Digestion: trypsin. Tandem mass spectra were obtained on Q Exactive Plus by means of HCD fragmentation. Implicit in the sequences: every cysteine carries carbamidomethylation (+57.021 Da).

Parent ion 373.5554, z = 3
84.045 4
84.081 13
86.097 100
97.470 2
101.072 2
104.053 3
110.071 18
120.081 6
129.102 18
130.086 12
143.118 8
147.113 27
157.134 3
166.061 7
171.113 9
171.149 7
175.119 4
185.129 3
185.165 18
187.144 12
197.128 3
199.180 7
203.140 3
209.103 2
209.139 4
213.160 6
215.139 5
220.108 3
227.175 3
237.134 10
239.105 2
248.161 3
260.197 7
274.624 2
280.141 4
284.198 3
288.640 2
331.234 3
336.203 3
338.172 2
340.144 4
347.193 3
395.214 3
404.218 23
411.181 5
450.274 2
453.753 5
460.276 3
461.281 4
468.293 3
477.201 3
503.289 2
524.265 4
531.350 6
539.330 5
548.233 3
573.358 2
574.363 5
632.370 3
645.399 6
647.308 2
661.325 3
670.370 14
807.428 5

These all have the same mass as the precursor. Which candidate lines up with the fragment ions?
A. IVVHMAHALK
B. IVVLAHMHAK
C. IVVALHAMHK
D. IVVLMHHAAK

A. b and y ions matched in the spectrum: 11 for A, 6 for B, 6 for C and 6 for D.

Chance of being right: 99%
Marked peaks:
| m/z | ion |
|---|---|
| 147.113 | y1 +K |
| 260.197 | y2 +L |
| 331.234 | y3 +A |
| 468.293 | y4 +H |
| 539.330 | y5 +A |
| 670.370 | y6 +M |
| 807.428 | y7 +H |
| 404.218 | y7^2 |
| 453.753 | y8^2 +V |
| 503.289 | y9^2 +V |
| 213.160 | b2 +IV |
| 129.102 | y1-H2O |
| 130.086 | y1-NH3 |
| 185.165 | a2 |
| 157.134 | internal AL-CO |
| 185.129 | internal AL |
| 209.103 | internal AH |
| 209.139 | internal VH-CO |
| 237.134 | internal VH |
| 280.141 | internal AHA |
| 336.203 | internal VVH |
| 340.144 | internal HMA |
| 411.181 | internal MAHA |
| 477.201 | internal HMAH |
| 84.081 | K-NH3 immonium |
| 86.097 | L/I immonium |
| 104.053 | M immonium |
| 110.071 | H immonium |